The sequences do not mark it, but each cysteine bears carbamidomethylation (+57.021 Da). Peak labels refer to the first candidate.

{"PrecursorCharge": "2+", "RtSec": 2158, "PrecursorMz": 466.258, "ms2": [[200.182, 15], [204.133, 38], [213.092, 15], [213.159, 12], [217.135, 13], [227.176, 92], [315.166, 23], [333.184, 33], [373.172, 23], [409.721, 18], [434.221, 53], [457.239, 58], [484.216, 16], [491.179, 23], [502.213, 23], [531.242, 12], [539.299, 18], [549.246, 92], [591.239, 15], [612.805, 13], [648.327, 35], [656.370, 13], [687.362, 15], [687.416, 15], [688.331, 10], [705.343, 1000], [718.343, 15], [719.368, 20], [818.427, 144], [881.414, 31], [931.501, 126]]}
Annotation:
ion	m/z
y2 +GK	204.133
y4 +TE	434.221
y5 +D	549.246
y6 +V	648.327
y7 +G	705.343
y8 +L	818.427
y8^2	409.721
b2 +LL	227.176
y3-H2O	315.166
y5-H2O	531.242
int(GVDT)	373.172
Peptide call: LLGVDTEGK, probability 0.99
Modifications: none | Chemical formula: C40H70N10O15 | Calculated monoisotopic mass: 930.5022 Da | Order not shown by the fragments: T6-E7, G8-K9

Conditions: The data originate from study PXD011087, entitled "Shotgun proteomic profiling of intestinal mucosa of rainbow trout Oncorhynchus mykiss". Biological source: Oncorhynchus mykiss. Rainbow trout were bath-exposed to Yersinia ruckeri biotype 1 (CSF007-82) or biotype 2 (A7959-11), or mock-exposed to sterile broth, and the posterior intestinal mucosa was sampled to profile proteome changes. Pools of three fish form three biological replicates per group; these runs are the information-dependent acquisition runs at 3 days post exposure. Experimental condition: material: posterior intestinal mucosa; treatment: Yersinia ruckeri biotype 1 (CSF007-82) bath exposure; time: 3 days post exposure; extract: FASP tryptic digest. Enzymatic digestion was performed using trypsin. The peptides were measured on TripleTOF 5600.